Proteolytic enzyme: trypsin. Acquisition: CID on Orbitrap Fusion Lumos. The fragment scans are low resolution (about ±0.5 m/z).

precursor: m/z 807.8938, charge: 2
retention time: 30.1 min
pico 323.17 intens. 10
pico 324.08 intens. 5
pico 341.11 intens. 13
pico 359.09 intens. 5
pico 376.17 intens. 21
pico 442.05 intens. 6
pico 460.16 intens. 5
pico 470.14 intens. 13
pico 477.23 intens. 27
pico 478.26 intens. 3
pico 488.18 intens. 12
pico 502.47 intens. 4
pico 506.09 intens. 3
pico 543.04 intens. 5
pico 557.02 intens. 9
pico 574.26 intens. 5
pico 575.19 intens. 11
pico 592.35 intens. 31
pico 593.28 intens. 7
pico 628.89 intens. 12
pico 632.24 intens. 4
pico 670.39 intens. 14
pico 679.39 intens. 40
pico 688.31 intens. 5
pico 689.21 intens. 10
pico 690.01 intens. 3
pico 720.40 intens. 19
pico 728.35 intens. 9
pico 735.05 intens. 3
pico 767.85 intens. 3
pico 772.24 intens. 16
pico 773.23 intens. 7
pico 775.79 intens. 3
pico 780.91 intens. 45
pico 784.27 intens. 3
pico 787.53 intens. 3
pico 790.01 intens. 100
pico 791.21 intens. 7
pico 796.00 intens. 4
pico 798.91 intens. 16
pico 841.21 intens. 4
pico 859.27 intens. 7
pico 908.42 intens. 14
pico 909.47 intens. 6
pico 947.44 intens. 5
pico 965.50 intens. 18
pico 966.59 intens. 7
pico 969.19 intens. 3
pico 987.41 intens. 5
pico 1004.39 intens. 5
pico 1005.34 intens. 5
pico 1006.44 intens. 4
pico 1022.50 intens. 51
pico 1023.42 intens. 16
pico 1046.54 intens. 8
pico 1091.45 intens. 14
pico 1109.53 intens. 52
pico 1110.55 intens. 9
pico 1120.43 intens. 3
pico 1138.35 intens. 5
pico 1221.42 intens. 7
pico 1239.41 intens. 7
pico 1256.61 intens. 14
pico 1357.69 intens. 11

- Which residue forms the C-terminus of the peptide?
  It is lysine (K).

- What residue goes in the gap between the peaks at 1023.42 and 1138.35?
  The match is aspartate (D): gap 114.93, residue mass 115.03.

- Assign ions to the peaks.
  y1+ = 376.17, y2+ = 477.23, y3+ = 592.35, y4+ = 720.40, y6+ = 908.42, y7+ = 965.50, y8+ = 1022.50, y9+ = 1109.53, y10+ = 1256.61, y10++ = 628.89, y11+ = 1357.69, y11++ = 679.39, b3+ = 359.09, b4+ = 506.09, b10+ = 1023.42, b11+ = 1138.35, b12+ = 1239.41, y3-H2O+ = 574.26, y7-H2O+ = 947.44, y9-H2O+ = 1091.45, y11-H2O++ = 670.39, b3-H2O+ = 341.11, b4-H2O+ = 488.18, b5-H2O+ = 575.19, b6-H2O+ = 632.24, b7-H2O+ = 689.21, b11-H2O+ = 1120.43, b12-H2O+ = 1221.42, p-H2O++ = 798.91, b7-H2O+ iso1 = 690.01, y6+ iso1 = 909.47, y7+ iso1 = 966.59, y9+ iso1 = 1110.55

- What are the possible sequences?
  EQTFSGGTSQDTK(tmt) - confident, 99%

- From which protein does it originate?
  Thyroid hormone receptor-associated protein 3 (THRAP3, Q9Y2W1), residues 203 to 215.

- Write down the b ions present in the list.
  b3, b4, b10, b11 and b12.